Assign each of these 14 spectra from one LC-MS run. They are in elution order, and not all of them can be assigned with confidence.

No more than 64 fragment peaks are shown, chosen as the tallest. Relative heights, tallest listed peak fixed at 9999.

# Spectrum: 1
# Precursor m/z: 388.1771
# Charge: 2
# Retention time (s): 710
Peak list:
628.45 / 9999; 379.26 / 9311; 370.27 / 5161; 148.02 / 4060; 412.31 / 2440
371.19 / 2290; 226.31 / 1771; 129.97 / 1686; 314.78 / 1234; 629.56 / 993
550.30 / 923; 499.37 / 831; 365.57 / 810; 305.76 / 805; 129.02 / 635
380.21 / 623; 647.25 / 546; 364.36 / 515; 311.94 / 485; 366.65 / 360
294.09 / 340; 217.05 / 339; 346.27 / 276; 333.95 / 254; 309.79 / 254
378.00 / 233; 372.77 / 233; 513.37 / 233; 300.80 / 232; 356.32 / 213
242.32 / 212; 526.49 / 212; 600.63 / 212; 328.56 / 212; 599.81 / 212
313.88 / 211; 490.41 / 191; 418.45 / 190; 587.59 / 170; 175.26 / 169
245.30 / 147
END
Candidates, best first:
#1 KPGESEE | 98%
Monoisotopic mass: 774.3396 Da | Share of listed intensity explained: 66% | Species: Homo sapiens | Precursor neutral mass: 774.340 Da
Fragment ions: 148.02 y1, 364.36 y3, 550.30 y5, 647.25 y6, 226.31 b2, 412.31 b4, 499.37 b5, 628.45 b6, 314.78 b6²⁺, 346.27 y3-H2O, 379.26 p-H2O²⁺, 629.56 b6 13C

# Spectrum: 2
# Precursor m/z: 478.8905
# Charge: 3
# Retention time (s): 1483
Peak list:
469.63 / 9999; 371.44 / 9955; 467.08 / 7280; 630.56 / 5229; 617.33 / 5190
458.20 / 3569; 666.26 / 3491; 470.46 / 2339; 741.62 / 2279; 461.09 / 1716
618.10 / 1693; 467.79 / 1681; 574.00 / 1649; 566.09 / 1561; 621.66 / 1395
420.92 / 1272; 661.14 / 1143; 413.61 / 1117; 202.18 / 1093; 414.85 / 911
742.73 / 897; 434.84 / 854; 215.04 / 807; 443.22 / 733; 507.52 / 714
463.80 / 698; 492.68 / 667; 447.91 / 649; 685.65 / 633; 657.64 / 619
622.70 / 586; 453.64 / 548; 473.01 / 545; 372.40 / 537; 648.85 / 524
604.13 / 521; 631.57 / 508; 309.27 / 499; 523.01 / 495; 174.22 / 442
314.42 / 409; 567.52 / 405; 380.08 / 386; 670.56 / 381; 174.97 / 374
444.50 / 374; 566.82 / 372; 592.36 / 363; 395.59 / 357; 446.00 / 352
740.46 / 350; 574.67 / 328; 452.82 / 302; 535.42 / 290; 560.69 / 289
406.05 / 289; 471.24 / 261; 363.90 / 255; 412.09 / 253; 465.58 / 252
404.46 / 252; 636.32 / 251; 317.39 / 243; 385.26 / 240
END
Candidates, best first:
#1 LSNNAQNWGM(+15.99)QR | 90%
Monoisotopic mass: 1433.6470 Da | Share of listed intensity explained: 19% | Species: Homo sapiens | Precursor neutral mass: 1433.650 Da
Fragment ions: 661.14 y11²⁺, 371.44 b7²⁺, 630.56 b11²⁺

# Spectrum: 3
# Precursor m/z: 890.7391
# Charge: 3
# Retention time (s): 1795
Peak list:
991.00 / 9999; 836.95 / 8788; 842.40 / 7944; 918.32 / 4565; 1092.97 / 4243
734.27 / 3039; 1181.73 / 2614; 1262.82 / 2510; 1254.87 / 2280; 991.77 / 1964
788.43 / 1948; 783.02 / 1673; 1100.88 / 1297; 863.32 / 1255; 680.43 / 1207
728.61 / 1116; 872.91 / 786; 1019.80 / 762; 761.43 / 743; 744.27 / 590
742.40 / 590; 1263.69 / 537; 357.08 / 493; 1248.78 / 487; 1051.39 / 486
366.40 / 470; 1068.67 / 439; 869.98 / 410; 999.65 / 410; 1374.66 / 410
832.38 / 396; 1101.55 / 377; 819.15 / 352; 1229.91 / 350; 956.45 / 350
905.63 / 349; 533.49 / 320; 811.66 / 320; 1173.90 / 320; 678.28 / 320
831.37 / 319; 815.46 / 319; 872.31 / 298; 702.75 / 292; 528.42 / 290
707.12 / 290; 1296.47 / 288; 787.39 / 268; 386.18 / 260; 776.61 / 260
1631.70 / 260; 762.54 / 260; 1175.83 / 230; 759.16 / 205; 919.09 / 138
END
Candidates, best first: no peptide assigned
Precursor neutral mass: 2669.195 Da

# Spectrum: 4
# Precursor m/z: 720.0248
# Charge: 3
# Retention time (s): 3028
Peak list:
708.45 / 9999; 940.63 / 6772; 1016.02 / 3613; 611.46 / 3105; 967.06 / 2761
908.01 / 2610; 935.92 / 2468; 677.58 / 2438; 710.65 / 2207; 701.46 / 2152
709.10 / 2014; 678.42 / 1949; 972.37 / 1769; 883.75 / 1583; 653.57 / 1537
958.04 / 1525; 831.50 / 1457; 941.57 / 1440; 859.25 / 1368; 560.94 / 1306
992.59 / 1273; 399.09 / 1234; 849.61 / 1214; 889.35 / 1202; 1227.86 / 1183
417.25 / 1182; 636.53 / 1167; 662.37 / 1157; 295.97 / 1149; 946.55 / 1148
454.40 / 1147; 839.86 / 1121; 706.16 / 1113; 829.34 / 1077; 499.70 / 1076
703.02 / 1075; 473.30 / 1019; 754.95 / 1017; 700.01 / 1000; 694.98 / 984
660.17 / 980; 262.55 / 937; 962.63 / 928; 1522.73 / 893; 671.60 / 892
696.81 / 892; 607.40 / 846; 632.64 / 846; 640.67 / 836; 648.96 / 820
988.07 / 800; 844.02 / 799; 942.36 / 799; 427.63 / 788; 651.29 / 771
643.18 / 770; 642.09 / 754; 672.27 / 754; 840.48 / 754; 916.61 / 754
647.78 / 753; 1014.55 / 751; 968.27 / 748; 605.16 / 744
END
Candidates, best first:
#1 KPTDGASSSNC[+71.0371]VTDISHLVR | 90%
Species: Homo sapiens | Precursor neutral mass: 2157.053 Da
Fragment ions: 611.46 y5, 940.63 y8, 607.40 y10²⁺, 859.25 y16²⁺, 916.61 y17²⁺, 967.06 y18²⁺, 677.58 y19³⁺, 831.50 b9, 473.30 b10²⁺, 992.59 b19²⁺, 662.37 b19³⁺, 958.04 y18-H2O²⁺, 651.29 b13-H2O²⁺, 709.10 b14-H2O²⁺, 941.57 y8 13C

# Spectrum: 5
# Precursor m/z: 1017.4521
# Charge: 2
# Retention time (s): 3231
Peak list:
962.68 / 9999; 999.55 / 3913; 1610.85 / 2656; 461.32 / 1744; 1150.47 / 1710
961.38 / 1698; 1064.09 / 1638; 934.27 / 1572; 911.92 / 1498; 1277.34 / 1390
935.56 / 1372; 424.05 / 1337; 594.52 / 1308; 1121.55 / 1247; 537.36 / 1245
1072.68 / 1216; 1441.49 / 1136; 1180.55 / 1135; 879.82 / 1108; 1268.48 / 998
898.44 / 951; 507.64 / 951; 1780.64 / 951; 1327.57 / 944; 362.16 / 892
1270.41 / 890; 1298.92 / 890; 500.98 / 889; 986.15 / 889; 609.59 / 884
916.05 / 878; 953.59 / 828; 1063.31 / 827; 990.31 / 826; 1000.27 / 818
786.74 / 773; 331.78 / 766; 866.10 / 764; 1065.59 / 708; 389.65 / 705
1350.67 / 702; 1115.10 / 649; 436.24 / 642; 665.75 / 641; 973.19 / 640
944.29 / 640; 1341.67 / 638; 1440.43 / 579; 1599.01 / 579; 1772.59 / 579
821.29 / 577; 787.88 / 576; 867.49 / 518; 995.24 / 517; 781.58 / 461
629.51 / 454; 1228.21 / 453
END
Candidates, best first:
#1 EM[+15.9949]FPYEASTPTGISASC[+71.0371]R | 90%
Species: Homo sapiens | Precursor neutral mass: 2032.890 Da
Fragment ions: 436.24 y3, 507.64 y4, 594.52 y5, 962.68 y9, 1150.47 y11, 1350.67 y13, 1610.85 y15, 879.82 y16²⁺, 424.05 b3, 1072.68 b9, 1327.57 b12, 1599.01 b15, 944.29 y17-H2O²⁺, 867.49 b7-NH3, 953.59 b8-H2O

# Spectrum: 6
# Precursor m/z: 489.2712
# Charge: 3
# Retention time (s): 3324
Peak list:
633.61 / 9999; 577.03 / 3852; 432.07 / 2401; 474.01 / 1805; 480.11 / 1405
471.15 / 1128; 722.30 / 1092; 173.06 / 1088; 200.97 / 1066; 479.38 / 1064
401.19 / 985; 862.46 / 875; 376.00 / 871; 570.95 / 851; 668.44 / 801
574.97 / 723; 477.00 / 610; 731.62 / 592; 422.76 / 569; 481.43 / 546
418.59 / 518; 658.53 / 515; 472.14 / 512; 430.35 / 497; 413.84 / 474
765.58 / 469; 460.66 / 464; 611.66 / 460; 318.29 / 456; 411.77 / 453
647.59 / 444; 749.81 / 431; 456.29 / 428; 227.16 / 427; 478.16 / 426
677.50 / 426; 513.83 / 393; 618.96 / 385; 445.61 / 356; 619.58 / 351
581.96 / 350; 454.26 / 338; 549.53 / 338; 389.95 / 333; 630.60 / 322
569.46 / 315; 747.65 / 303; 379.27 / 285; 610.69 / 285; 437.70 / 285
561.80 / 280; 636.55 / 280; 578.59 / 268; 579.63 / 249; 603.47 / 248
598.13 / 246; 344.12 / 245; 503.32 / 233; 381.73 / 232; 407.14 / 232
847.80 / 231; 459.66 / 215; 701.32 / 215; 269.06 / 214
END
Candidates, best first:
#1 EALSFSKAKELSR | 60%
Precursor neutral mass: 1464.792 Da
Fragment ions: 577.03 y10²⁺, 633.61 y11²⁺, 200.97 b2, 401.19 b4, 173.06 a2

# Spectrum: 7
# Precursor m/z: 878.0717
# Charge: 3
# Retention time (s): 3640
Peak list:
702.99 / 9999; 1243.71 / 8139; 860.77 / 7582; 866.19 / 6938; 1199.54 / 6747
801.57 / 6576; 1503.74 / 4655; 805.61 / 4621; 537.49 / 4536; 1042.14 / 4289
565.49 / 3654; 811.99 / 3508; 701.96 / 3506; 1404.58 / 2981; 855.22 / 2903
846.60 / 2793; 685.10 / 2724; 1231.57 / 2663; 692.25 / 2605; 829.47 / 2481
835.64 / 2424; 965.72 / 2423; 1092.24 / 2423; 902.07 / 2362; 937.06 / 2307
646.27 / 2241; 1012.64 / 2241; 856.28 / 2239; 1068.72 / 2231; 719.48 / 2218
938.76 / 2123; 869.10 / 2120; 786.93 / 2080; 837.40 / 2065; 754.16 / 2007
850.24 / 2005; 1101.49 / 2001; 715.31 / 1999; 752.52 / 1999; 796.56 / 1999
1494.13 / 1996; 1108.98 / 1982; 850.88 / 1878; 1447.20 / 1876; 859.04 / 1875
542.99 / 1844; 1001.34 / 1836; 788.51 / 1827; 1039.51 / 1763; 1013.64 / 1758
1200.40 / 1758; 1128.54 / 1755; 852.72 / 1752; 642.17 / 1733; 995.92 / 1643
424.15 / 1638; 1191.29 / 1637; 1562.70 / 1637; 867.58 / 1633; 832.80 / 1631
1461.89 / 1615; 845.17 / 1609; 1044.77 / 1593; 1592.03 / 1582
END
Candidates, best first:
#1 VTVVC[+71.0371]EPEDYVVVSTEM[+15.9949]QSSESK | 90%
Species: Homo sapiens | Precursor neutral mass: 2631.193 Da
Fragment ions: 811.99 y7, 1042.14 y9, 565.49 y10²⁺, 852.72 y15²⁺, 965.72 y17²⁺, 1404.58 b12, 702.99 b12²⁺, 1503.74 b13, 752.52 b13²⁺, 846.60 b15²⁺, 1092.24 b19²⁺, 1199.54 b21²⁺, 1243.71 b22²⁺, 837.40 b15-H2O²⁺, 1039.51 b18-H2O²⁺

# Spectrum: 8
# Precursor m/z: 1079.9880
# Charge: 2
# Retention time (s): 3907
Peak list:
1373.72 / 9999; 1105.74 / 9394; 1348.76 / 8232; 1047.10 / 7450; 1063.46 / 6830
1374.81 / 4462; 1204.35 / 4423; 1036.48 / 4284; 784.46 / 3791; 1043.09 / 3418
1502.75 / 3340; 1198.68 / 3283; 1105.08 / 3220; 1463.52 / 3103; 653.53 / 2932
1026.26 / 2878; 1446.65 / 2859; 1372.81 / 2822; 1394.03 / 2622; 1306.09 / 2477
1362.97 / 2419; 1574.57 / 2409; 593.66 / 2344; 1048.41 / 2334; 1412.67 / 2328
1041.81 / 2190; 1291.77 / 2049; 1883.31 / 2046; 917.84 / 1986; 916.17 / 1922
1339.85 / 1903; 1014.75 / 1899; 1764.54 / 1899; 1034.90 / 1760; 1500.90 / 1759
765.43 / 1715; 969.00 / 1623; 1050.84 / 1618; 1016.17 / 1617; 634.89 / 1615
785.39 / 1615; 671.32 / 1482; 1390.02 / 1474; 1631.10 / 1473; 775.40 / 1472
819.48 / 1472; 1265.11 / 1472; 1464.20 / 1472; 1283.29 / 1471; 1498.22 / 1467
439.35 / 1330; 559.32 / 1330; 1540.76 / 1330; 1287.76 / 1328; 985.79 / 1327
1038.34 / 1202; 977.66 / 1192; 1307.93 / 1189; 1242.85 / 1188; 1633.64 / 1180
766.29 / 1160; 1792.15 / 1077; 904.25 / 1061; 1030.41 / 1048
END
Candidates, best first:
#1 M[+15.9949]YGAQEDGSVGEGDLSC[+71.0371]ILK | 90%
Species: Homo sapiens | Precursor neutral mass: 2157.961 Da
Fragment ions: 1048.41 y9, 1105.74 y10, 1204.35 y11, 1291.77 y12, 1348.76 y13, 1463.52 y14, 1030.41 y9-H2O, 1446.65 y14-NH3, 1574.57 y15-H2O

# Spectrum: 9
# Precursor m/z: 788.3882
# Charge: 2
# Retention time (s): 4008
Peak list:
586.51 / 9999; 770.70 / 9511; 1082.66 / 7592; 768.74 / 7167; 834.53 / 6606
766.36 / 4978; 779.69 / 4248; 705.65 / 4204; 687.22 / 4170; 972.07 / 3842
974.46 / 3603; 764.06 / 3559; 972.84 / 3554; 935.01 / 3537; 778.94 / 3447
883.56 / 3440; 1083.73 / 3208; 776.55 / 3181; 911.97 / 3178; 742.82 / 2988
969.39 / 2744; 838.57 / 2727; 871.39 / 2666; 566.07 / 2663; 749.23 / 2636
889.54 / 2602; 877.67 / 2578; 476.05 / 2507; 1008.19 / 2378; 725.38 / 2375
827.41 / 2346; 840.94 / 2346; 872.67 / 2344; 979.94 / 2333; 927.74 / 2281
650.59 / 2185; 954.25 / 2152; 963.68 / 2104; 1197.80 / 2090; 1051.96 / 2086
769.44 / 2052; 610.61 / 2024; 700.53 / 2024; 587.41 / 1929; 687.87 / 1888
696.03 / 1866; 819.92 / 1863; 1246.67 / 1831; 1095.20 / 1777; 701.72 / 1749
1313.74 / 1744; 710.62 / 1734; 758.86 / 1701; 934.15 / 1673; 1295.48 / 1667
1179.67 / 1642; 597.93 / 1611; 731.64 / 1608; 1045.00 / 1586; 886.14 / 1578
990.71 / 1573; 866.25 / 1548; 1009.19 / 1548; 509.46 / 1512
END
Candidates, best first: no peptide assigned
Precursor neutral mass: 1574.762 Da

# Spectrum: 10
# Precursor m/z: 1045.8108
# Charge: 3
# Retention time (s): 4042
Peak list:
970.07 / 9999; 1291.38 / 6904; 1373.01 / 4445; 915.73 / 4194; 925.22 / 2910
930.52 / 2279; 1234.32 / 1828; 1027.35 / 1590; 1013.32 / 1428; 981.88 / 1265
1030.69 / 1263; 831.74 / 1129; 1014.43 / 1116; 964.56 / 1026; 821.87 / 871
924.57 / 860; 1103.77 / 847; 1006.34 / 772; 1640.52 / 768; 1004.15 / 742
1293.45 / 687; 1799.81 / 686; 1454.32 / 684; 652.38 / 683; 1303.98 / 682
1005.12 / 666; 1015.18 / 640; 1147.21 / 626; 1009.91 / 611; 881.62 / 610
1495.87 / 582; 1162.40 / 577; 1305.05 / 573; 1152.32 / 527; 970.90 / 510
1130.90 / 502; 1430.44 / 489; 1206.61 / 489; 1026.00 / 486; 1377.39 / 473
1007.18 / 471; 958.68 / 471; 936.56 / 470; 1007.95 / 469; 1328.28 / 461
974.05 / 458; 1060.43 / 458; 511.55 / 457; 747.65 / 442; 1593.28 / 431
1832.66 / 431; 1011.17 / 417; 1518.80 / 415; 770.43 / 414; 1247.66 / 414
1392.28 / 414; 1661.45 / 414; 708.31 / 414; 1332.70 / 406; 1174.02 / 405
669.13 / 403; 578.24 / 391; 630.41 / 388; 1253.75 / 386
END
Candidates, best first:
#1 DIYYNNM[+15.9949]EEVC[+71.0371]GGEKPYLSPDILEEK | 90%
Species: Homo sapiens | Precursor neutral mass: 3134.411 Da
Fragment ions: 1206.61 y10, 1303.98 y11, 925.22 y16²⁺, 1234.32 y21²⁺, 1291.38 y22²⁺, 1373.01 y23²⁺, 915.73 y23³⁺, 1454.32 y24²⁺, 970.07 y24³⁺, 1518.80 b12, 1832.66 b15, 1147.21 b19²⁺, 930.52 y8 or b7, 1103.77 b18²⁺ or y19²⁺, 1305.05 y11 13C

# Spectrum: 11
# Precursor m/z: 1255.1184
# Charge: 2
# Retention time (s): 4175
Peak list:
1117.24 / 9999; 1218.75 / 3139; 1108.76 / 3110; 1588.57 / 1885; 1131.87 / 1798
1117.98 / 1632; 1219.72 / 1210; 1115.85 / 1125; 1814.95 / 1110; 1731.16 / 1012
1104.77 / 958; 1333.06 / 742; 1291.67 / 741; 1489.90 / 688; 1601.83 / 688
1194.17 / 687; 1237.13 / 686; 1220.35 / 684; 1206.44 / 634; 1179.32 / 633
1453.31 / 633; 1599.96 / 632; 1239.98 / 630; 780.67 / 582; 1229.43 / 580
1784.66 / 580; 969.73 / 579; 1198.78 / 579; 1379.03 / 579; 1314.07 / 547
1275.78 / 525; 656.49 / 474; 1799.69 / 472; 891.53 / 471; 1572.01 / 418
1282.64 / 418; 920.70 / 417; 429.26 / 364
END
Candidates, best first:
#1 IYPEEM(+15.99)IQTGISPIDVM(+15.99)NSIAR | 90%
Monoisotopic mass: 2508.2240 Da | Share of listed intensity explained: 55% | Species: Homo sapiens | Precursor neutral mass: 2508.222 Da
Fragment ions: 1131.87 y10, 1218.75 y11, 1489.90 y14, 1731.16 y16, 1117.24 y20²⁺, 1198.78 y21²⁺, 1291.67 b11, 1588.57 b14, 429.26 y4-NH3, 1599.96 y15-H2O, 1104.77 b9-NH3, 1572.01 b14-NH3, 1219.72 y11 13C

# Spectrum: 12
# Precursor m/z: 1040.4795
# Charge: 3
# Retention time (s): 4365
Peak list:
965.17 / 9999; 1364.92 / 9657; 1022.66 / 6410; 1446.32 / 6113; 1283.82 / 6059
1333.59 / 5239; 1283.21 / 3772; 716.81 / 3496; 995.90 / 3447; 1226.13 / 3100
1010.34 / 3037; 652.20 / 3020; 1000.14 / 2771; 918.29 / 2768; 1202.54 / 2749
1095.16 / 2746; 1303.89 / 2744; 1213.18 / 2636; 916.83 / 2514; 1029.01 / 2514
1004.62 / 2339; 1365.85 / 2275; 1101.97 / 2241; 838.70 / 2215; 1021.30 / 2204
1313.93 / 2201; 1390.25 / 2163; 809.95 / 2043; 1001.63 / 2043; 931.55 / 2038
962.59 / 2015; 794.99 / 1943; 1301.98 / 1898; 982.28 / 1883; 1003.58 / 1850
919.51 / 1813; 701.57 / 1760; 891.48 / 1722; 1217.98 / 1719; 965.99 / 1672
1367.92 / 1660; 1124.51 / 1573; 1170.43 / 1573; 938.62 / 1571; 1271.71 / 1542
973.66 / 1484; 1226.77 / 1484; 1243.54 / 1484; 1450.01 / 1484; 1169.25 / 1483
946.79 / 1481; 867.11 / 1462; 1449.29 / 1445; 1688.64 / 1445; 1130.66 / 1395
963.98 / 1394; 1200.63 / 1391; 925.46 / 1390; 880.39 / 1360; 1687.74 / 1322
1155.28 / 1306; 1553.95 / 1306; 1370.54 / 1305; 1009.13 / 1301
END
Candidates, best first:
#1 DIYYNNMEEVC[+71.0371]GGEKPYLSPDILEEK | 90%
Species: Homo sapiens | Precursor neutral mass: 3118.417 Da
Fragment ions: 1303.89 y11, 716.81 y12²⁺, 1169.25 y20²⁺, 1226.13 y21²⁺, 1283.21 y22²⁺, 1364.92 y23²⁺, 1446.32 y24²⁺, 1271.71 b10, 1301.98 b22²⁺, 1243.54 a10, 652.20 b5-NH3 or y11²⁺

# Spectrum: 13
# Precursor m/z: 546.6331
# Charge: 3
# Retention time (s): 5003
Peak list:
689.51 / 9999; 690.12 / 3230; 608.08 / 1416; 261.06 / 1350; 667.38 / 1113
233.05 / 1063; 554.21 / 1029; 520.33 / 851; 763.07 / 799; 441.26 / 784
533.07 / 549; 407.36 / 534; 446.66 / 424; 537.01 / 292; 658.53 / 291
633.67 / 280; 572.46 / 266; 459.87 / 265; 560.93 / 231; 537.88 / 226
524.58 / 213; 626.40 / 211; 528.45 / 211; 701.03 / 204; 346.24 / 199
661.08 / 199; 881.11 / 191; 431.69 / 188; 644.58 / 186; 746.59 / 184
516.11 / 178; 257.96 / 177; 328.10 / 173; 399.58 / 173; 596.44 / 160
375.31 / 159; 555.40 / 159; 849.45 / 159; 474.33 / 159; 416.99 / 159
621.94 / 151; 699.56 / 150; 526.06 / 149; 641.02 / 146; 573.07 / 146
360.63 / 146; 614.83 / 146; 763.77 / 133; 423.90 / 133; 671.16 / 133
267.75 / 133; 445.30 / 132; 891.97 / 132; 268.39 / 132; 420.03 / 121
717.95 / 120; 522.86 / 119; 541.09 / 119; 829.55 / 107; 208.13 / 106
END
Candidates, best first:
#1 LFPC[+71.0371]SAVQLAAYRK | 90%
Species: Homo sapiens | Precursor neutral mass: 1636.877 Da
Fragment ions: 537.01 y4, 608.08 y5, 554.21 y10²⁺, 689.51 y12²⁺, 459.87 y12³⁺, 763.07 y13²⁺, 261.06 b2, 690.12 b6, 233.05 a2

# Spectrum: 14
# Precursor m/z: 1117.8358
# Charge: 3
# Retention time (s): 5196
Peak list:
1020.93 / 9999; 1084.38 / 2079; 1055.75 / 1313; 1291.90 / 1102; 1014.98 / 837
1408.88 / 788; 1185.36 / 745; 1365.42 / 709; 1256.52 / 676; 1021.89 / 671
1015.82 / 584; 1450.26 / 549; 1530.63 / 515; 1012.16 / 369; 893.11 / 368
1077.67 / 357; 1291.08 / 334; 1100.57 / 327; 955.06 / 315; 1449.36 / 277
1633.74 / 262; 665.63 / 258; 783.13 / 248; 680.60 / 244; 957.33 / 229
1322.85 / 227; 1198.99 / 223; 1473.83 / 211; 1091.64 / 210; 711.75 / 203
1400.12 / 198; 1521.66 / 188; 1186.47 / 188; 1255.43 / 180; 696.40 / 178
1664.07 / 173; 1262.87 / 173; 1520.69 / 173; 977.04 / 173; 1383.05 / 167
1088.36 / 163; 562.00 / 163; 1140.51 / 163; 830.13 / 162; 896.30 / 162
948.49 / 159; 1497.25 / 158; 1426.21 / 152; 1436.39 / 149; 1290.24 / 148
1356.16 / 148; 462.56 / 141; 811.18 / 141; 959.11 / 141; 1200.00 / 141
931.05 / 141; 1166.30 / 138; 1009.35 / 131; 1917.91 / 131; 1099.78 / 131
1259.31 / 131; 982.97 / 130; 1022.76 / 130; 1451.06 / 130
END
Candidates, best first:
#1 YEPFSFADDIGSNNC[+71.0371]GYYDLQAVLTHQGR | 90%
Species: Homo sapiens | Precursor neutral mass: 3350.486 Da
Fragment ions: 955.06 y16²⁺, 1012.16 y17²⁺, 1055.75 y18²⁺, 1084.38 y19²⁺, 1291.08 y23²⁺, 1530.63 y27²⁺, 1020.93 y27³⁺, 957.33 b8, 1185.36 b10, 1186.47 b10 13C

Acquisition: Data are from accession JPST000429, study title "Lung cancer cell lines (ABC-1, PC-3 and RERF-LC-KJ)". Organism(s): Homo sapiens. Protease for the digest: trypsin. Spectra were recorded on LTQ Orbitrap using CID fragmentation. MS2 resolution: low (0.5 m/z tolerance).